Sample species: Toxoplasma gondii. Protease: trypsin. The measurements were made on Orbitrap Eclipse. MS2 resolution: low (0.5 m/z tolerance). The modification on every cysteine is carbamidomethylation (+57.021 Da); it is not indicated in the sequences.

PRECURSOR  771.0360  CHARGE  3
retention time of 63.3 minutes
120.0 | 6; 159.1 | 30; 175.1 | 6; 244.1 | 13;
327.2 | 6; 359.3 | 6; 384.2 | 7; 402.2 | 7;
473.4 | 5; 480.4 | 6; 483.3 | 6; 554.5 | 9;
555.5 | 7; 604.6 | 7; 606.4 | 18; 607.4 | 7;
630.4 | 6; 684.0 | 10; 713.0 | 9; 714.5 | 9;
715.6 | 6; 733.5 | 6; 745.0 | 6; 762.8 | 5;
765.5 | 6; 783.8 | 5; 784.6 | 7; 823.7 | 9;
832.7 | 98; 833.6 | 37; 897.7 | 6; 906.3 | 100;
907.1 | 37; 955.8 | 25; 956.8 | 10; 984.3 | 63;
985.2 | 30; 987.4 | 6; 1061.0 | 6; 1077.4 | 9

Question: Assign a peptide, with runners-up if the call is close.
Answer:
1. GTWGVFPTVSGDRETDTGSVSR	99%

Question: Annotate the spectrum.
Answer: 906.3 y17²⁺; 832.7 y16²⁺; 984.3 y19²⁺; 955.8 y18²⁺; 606.4 y6; 244.1 y2-H2O; 684.0 y13²⁺; 1077.4 y20²⁺; 823.7 y16-H2O²⁺; 554.5 y10²⁺; 604.6 y17³⁺; 384.2 b4-H2O; 402.2 b4; 607.4 y6 M+1; 733.5 y14²⁺; 327.2 b3-H2O; 483.3 b5-H2O; 175.1 y1; 120.0 immonium F; 630.4 b6-H2O; 783.8 y15²⁺

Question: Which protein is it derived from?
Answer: Adaptin c-terminal domain-containing protein (TGME49_272600, S8F1V8), residues 971 to 992.

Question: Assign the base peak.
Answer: The peak at m/z 906.3 is the ion y17²⁺, which here means the last 17 residues (FPTVSGDRETDTGSVSR), charge 2+.

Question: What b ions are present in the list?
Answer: b4.

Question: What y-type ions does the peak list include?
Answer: y1, y6, y10, y13, y14, y15, y16, y17, y18, y19 and y20.